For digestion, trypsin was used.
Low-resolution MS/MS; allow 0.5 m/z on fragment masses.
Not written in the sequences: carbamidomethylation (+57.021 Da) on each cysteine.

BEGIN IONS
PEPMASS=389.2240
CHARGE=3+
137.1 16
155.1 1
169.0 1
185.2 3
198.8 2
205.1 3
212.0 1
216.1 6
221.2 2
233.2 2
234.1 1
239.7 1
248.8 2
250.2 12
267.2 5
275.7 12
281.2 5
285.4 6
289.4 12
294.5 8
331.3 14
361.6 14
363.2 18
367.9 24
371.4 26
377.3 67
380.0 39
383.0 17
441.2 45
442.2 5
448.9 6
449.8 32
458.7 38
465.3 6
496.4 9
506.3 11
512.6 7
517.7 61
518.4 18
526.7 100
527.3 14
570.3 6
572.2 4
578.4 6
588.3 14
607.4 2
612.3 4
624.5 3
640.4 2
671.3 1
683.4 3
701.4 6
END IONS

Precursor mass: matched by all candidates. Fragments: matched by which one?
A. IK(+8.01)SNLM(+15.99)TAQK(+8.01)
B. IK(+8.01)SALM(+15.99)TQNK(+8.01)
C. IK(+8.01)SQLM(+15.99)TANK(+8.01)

C, i.e. IK(+8.01)SQLM(+15.99)TANK(+8.01). Matched ions (b and y): 7 for A, 10 for B and 17 for C.

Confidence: 99%
Marked peaks: y1-H2O 137.1; b2 250.2; y5^2 294.5; b6^2 363.2; y4 441.2; y4+i 442.2; y8^2 458.7; b4 465.3; b9^2 506.3; y9^2 526.7; y5-H2O 570.3; b5 578.4; y5 588.3; y6-H2O 683.4; y6 701.4